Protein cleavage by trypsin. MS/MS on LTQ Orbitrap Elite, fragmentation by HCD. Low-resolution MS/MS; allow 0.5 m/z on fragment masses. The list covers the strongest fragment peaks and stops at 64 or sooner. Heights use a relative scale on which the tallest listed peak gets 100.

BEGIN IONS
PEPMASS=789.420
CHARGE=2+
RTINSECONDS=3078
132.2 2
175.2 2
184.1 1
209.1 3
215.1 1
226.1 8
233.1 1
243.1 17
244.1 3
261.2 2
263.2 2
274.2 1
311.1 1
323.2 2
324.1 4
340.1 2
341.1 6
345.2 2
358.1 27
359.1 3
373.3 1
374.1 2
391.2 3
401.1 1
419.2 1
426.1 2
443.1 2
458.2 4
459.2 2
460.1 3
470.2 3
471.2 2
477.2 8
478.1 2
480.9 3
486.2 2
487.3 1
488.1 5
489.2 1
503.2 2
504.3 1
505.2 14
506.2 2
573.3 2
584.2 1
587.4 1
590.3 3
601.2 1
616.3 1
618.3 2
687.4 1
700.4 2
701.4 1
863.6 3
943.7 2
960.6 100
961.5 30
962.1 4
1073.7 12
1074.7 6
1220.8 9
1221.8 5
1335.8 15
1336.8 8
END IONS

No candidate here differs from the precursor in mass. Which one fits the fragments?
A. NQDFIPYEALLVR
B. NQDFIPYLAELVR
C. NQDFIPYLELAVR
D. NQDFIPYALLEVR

Choice C (NQDFIPYLELAVR). The b and y ion matches total 13 for A, 14 for B, 16 for C and 13 for D.

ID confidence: 0.99
Fragment ions:
y8	960.6
y8 isotope	961.5
b3	358.1
b2	243.1
y11	1335.8
b4	505.2
y9	1073.7
y10	1220.8
y11 isotope	1336.8
a4	477.2
b2-NH3	226.1
b3-NH3	341.1
y9 isotope	1074.7
b4-NH3	488.1
y10 isotope	1221.8
y4	458.2
y7	863.6
y8^2	480.9
a5	590.3
b3 isotope	359.1
y1	175.2
y6	700.4
b5	618.3
b4 isotope	506.2
y8-NH3	943.7
y3	345.2
b5-NH3	601.2
y2	274.2
b4-NH3 isotope	489.2
y6 isotope	701.4